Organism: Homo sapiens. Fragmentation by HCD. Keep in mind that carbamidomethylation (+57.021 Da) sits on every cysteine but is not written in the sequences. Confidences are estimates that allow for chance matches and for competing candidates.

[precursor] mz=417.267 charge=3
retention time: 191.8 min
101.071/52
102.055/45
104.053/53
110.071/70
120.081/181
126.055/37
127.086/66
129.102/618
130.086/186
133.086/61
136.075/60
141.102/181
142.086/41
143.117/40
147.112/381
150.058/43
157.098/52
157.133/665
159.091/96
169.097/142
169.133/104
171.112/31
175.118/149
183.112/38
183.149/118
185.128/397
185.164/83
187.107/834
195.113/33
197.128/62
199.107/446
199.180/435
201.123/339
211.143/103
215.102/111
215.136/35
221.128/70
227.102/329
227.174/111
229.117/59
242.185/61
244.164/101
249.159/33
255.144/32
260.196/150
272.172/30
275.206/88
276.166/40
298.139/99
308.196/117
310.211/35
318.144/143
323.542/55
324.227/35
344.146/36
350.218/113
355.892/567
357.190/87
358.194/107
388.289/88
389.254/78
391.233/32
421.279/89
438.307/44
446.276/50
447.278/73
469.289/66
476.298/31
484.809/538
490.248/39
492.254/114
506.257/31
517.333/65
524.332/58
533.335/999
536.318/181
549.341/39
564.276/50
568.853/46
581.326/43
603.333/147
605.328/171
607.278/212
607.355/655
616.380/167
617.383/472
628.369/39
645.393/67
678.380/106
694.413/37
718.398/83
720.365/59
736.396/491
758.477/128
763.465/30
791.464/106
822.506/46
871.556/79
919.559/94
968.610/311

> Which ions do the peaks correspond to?
y1 +K at 147.112 | y2 +K at 275.206 | y3 +L at 388.289 | y4 +E at 517.333 | y5 +Q at 645.393 | y6 +L at 758.477 | y7 +L at 871.556 | y8 +P at 968.610 | y8++ at 484.809 | y8+++ at 323.542 | y9++ +P at 533.335 | y9+++ at 355.892 | y10++ +A at 568.853 | b2 +IA at 185.128 | y1-H2O at 129.102 | y1-NH3 at 130.086 | y5-NH3 at 628.369 | y8-NH3++ at 476.298 | y9-H2O++ at 524.332 | a2 at 157.133 | internal PPL at 308.196 | internal PLL at 324.227 | internal PPLL at 421.279 | internal PPLLQ at 549.341 | internal PLLQE at 581.326 | internal PPLLQE at 678.380 | internal PLLQEL at 694.413 | imm. Q at 101.071 | imm. E at 102.055

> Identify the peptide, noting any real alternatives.
IAPPLLQELKK, probability 99%